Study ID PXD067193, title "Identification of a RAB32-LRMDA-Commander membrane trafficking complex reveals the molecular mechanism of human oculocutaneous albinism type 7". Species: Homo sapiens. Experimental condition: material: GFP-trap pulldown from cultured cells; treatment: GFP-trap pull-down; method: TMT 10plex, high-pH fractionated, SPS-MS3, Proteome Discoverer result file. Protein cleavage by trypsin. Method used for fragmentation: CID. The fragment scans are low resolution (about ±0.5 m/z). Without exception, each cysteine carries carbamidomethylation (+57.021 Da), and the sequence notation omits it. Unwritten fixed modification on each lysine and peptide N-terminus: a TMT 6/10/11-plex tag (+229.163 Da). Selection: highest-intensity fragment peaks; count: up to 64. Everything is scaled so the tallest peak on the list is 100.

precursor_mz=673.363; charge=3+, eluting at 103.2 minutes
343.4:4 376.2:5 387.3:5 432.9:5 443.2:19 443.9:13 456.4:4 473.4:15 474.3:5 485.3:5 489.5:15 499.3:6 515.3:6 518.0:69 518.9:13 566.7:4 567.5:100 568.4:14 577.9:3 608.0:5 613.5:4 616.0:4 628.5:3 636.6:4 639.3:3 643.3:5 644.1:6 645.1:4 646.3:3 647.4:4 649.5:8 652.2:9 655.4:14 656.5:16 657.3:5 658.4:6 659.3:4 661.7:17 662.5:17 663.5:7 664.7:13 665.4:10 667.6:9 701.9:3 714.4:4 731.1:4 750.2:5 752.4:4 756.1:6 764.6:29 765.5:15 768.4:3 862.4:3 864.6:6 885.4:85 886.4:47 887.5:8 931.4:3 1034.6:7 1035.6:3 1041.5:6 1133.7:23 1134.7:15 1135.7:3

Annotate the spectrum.
y3 +PDR (387.3) | y4 +Q (515.3) | y8 (885.4) | y8(2+) (443.2) | y10 +GV (1041.5) | y11(2+) +L (577.9) | b1 +L (343.4) | b6 (864.6) | b8 +LG (1034.6) | b8(2+) (518.0) | b9 +V (1133.7) | b9(2+) (567.5) | b10(2+) +P (616.0) | b13(2+) +GSE (752.4) | b7(2+) or a3 (489.5) | precursor-H2O(3+) (667.6) | y8 13C (886.4) | b8 13C (1035.6) | b9 13C (1134.7)

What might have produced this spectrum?
LSSAYLLGVPGSEQPDR, probability 99%